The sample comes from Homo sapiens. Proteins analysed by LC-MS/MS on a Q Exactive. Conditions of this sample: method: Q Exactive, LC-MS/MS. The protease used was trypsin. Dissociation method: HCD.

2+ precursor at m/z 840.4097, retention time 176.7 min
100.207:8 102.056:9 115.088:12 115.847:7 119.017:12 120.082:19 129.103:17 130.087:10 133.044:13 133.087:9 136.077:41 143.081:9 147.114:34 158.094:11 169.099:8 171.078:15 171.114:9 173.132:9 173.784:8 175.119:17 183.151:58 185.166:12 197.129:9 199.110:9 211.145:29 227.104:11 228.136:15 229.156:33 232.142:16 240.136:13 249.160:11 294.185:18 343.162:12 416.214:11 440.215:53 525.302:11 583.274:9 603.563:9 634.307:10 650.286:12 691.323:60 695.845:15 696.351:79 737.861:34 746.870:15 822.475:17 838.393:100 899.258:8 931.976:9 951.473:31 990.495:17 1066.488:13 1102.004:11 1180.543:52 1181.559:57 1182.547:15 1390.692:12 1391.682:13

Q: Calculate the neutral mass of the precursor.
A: 1678.805 Da, obtained as 2 × (m/z − 1.00728).

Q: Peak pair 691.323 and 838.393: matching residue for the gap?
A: The peaks are 147.070 apart, matching phenylalanine (F) with residue mass 147.068.

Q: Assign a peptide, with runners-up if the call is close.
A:
1. TSTPINN[Deamidated]IFGC[Carbamidomethyl]IEGR | 0.95

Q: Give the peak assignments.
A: y7 at 838.393, y6 at 691.323, int(PINN[Deamidated]) at 440.215, y10 at 1180.543, y13-NH3^2+ at 737.861, y8 at 951.473, immonium F at 120.082, y1 at 175.119, y2 at 232.142, b2-H2O at 171.078, y12^2+ at 695.845, immonium C(cam) at 133.044, y9 at 1066.488, int(INN[Deamidated]) at 343.162, y12 at 1390.692, y1-NH3 at 158.094, y5 at 634.307, immonium E at 102.056